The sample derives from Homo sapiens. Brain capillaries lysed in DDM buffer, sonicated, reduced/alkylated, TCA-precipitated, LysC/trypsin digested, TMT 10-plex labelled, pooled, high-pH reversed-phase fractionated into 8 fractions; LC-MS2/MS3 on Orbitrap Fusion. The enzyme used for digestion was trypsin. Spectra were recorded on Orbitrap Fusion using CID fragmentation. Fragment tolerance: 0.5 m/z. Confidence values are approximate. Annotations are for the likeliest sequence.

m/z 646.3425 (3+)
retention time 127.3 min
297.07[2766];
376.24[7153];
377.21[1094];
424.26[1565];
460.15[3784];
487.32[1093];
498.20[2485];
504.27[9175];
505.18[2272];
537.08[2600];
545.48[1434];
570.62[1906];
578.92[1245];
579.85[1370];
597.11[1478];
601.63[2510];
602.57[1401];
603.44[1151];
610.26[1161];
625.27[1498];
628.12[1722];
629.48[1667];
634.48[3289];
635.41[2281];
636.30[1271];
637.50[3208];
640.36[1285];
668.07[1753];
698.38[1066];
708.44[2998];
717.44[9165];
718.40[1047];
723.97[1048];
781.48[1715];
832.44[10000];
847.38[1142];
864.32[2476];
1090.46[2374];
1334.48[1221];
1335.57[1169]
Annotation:
- y2, 504.27
- b13++, 717.44
- y1, 376.24
- b13-H2O++, 708.44
- b8, 864.32
- b10, 1090.46
- y2 13C, 505.18
- b12++, 668.07
- b14++, 781.48
- p-H2O+++, 640.36
- b12, 1334.48
- b12 13C, 1335.57
- b11++, 610.26
- y5, 847.38
- y1 13C, 377.21
- y2-NH3, 487.32
Assignment: NTMTDSTILLEDVQK[TMT6plex] (fairly confident, 90%)
Modifications: a TMT 6/10/11-plex tag on K15 | Theoretical neutral mass: 1936.0026 Da | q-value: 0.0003 | Source protein: Unconventional myosin-Va (MYO5A, Q9Y4I1) | Location: 1287-1301 | Observed mass: 1936.006 Da | Order not fixed by the main ion series: N1-I8